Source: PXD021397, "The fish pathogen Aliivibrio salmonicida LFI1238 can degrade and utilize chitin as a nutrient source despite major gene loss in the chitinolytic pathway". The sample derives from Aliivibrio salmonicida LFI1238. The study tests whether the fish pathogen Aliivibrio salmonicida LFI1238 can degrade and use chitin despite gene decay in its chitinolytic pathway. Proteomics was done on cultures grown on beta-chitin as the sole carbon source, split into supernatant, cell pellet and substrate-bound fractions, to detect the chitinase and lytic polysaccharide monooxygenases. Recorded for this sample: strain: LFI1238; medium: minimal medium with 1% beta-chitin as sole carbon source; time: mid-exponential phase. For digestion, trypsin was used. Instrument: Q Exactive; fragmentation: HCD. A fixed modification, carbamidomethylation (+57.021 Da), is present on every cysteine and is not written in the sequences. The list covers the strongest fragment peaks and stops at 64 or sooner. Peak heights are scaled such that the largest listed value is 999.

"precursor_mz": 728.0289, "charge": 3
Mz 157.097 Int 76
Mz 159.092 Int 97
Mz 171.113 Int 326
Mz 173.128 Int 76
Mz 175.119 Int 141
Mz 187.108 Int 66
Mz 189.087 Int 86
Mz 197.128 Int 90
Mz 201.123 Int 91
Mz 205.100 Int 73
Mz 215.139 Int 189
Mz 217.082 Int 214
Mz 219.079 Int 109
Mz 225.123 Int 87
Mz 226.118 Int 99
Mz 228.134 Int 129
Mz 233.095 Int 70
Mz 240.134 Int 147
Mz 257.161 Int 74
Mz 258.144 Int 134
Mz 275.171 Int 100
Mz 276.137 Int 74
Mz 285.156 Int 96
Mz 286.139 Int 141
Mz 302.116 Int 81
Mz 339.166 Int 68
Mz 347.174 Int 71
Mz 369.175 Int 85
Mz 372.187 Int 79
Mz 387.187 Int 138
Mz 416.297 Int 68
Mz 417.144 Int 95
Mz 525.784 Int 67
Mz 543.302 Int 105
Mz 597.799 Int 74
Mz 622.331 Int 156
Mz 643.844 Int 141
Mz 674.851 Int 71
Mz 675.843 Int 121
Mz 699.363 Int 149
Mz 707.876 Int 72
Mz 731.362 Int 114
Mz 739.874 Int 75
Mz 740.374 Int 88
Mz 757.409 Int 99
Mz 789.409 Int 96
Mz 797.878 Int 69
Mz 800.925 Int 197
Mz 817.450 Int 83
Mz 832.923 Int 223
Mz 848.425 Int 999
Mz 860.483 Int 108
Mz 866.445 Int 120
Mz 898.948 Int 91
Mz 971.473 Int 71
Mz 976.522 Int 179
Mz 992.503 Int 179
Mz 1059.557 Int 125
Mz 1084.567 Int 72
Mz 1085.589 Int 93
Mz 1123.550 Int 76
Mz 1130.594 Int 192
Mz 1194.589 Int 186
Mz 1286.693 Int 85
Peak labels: internal GV 157.10, b2 171.11, y1 175.12, internal SV 187.11, internal DT-CO 189.09, internal TM-CO 205.10, internal DT 217.08, internal MS 219.08, internal VQ 228.13, internal TM 233.10, a3 258.14, internal M(ox)K 276.14, internal VQG 285.16, b3 286.14, internal AM(ox)K 347.17, b4-H2O 369.18, internal SVQG 372.19, b4 387.19, y10 2+ 597.80, y5 622.33, y12-CH4SO 2+ 643.84, y12 2+ 675.84, y13-CH4SO 2+ 707.88, y13-NH3 2+ 731.36, y13 2+ 739.87, y13 2+ isotope 740.37, y14-CH4SO 2+ 757.41, y14 2+ 789.41, y15-CH4SO 2+ 800.93, y15 2+ 832.92, y7 848.43, y8 976.52, y9-CH4SO 1059.56, y9 1123.55, y10-CH4SO 1130.59, y10 1194.59
Possible sequences:
1. GLDTMSVQGVAM(ox)KPEATQFR (99%)
Mods: oxidation on M12
Chemical formula: C92H152N26O31S2
Precursor mass error: +4.1 ppm
Cleavages seen: 13 of 19
From protein: Lipoprotein (VSAL_I1297, B6EK32)
Location: 103-122
Organism: Aliivibrio salmonicida
Neutral mass: 2181.065 Da